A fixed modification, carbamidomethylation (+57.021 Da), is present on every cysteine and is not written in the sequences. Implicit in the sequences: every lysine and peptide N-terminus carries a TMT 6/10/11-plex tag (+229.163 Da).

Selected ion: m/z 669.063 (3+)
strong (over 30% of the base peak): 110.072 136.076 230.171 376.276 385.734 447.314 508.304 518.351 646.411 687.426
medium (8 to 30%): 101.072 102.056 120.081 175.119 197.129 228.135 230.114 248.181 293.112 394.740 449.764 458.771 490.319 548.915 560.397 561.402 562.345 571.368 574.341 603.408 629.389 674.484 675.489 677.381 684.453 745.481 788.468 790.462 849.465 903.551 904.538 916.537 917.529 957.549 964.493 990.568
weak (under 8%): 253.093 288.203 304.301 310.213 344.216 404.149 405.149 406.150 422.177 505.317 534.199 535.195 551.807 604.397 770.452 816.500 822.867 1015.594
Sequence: TTAALTQVSSAVQAAK [99%]
Backbone bonds with an ion: 12 of 15; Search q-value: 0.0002; Protein's organism: Rattus norvegicus; Order not shown by the fragments: T1-A4
Explained peaks:
mz,ion
101.072,immonium Q
228.135,int(QV)
230.114,int(TQ)
230.171,cleaved tag
376.276,y1
447.314,y2
518.351,y3
574.341,b4
629.389,y4-NH3
646.411,y4
687.426,b5
745.481,y5
770.452,b6-H2O
788.468,b6
816.500,y6
903.551,y7
916.537,b7
990.568,y8
1015.594,b8

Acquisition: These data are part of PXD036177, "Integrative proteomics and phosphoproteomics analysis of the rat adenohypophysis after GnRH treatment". Material from Rattus norvegicus was analysed. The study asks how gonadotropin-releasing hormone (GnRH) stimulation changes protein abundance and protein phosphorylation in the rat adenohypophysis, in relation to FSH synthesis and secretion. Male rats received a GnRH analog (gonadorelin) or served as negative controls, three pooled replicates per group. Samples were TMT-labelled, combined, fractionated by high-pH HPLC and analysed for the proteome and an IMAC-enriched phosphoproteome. Experimental condition: material: adenohypophysis; multiplexed conditions: negative control and GnRH (gonadorelin) treated. Digested with trypsin. The mass spectrometer used was Q Exactive HF, with HCD as the fragmentation method.